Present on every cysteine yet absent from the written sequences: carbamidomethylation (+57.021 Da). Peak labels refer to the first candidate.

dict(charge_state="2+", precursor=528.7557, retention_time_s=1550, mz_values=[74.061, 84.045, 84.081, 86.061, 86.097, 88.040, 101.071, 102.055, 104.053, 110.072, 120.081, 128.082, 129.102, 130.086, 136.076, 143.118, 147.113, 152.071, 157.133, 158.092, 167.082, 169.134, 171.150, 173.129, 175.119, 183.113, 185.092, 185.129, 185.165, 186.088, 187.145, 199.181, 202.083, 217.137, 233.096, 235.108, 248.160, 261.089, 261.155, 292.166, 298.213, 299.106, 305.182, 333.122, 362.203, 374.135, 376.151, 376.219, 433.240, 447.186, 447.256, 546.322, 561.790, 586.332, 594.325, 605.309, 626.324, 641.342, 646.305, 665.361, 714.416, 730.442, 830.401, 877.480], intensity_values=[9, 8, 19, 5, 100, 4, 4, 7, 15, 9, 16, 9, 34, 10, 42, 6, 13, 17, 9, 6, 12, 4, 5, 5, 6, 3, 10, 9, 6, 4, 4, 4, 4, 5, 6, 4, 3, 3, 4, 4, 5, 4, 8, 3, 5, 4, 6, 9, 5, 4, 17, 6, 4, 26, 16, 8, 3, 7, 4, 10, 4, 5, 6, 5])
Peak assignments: [(147.113, "y1"), (248.160, "y2"), (305.182, "y3"), (376.151, "b3"), (447.186, "b4"), (129.102, "y1-H2O"), (130.086, "y1-NH3"), (84.045, "a1"), (185.092, "a2"), (74.061, "immonium T"), (84.081, "immonium K-NH3"), (101.071, "immonium Q"), (120.081, "immonium F"), (136.076, "immonium Y")]
Match: [-17.0265]-QTYAFASGTK [near certain]
Chemical formula: C48H69N11O16
Error: +4.2 ppm
Bond coverage: 5 of 9
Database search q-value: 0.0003
Protein: Butyryl-CoA:acetate CoA-transferase (HMP0721_2252, E6MJR7)
Organism: Pseudoramibacter alactolyticus

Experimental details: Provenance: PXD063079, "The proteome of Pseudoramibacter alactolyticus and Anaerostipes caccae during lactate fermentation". Organisms in this study: Anaerostipes caccae and Pseudoramibacter alactolyticus. The sample: material: cells; time: mid-exponential phase. Digested with trypsin. Recorded with HCD fragmentation (instrument: Q Exactive).